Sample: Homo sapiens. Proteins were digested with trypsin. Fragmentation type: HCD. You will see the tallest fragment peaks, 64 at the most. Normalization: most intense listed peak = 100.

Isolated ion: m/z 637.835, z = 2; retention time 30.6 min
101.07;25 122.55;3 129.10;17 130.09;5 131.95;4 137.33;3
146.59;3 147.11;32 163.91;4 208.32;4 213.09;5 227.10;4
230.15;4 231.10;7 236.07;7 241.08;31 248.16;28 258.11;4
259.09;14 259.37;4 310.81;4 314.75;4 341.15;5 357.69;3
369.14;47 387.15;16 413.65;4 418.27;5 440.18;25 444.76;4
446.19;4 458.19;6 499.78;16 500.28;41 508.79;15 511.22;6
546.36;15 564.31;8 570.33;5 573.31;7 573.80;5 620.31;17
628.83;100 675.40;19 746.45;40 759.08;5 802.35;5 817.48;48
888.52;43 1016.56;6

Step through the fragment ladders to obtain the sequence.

The 2+ precursor at m/z 637.835 corresponds to a neutral mass of 1273.655 Da.

y ions, from the C-terminus, starting at water plus a proton (19.018):
y1 147.11: +128.09 = K
y2 248.16: +101.05 = T
y4 418.27: +170.11 = a gap that fits A + V, or G + L/I (order open)
y5 546.36: +128.09 = K
y6 675.40: +129.04 = E
y7 746.45: +71.05 = A
y8 817.48: +71.03 = A
y9 888.52: +71.04 = A
y10 1016.56: +128.04 = Q
MH+ - last y ion: 258.10 = possibly E + E

b series, reading in from the N-terminus, initial value a proton (1.007):
b2 259.09: +258.08 = possibly E + E
b3 387.15: +128.06 = Q
b4 458.19: +71.04 = A

So far the sequence reads {258.08}QAAAEK{170.11}TK, with masses in place of the unread parts.

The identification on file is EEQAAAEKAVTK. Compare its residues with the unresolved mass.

Gap 258.08 -> EE (258.085)
Gap 170.11 -> AV (170.106)
Total: 1273.651 Da calculated, 1273.655 Da from the precursor.

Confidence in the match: near certain, 99%
Ions assigned: 628.83 (parent-H2O(2+)) | 817.48 (y8) | 369.14 (b3-H2O) | 888.52 (y9) | 500.28 (y10-NH3(2+)) | 746.45 (y7) | 147.11 (y1) | 241.08 (b2-H2O) | 248.16 (y2) | 101.07 (immonium Q) | 440.18 (b4-H2O) | 675.40 (y6) | 129.10 (y1-H2O) | 499.78 (y10-H2O(2+)) | 387.15 (b3) | 508.79 (y10(2+)) | 546.36 (y5) | 259.09 (b2) | 564.31 (y11-H2O(2+)) | 573.31 (y11(2+)) | 231.10 (a2) | 1016.56 (y10) | 458.19 (b4) | 511.22 (b5-H2O) | 130.09 (y1-NH3) | 418.27 (y4) | 444.76 (y9(2+)) | 230.15 (y2-H2O) | 258.11 (EQ internal)